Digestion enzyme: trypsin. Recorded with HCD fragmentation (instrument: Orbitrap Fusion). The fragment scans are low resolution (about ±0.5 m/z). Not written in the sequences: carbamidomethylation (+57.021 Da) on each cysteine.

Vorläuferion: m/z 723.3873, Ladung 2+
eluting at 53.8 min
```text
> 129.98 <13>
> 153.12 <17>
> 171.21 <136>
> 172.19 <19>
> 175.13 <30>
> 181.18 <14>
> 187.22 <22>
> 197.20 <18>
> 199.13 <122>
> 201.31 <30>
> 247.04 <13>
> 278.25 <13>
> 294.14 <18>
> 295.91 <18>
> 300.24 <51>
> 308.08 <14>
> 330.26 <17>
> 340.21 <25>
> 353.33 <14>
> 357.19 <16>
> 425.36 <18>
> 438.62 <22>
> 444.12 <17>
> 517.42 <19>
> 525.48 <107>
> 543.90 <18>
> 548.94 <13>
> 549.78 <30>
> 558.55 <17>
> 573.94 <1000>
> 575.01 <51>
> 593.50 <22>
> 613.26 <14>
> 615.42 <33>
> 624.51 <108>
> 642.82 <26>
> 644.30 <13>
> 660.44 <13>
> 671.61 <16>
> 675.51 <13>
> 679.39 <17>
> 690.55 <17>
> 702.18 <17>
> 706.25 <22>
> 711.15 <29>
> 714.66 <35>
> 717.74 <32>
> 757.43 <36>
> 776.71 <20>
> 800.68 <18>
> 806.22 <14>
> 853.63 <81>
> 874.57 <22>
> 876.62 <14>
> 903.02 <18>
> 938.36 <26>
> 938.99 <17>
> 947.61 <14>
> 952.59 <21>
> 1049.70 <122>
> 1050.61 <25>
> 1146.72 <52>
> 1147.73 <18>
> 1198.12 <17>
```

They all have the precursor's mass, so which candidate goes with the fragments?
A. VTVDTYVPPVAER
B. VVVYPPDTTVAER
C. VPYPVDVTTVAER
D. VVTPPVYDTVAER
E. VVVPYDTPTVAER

It is D, VVTPPVYDTVAER.

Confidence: 99%
Peak annotations: 171.21 is a_2 | 175.13 is y_1 | 199.13 is b_2 | 300.24 is b_3 | 525.48 is y_9++ | 573.94 is y_10++ | 593.50 is b_6 | 615.42 is y_11-H2O++ | 624.51 is y_11++ | 714.66 is p-H2O++ | 853.63 is y_7 or b_8-H2O | 952.59 is y_8 | 1049.70 is y_9 | 1050.61 is y_9 M+1 | 1146.72 is y_10 | 1147.73 is y_10 M+1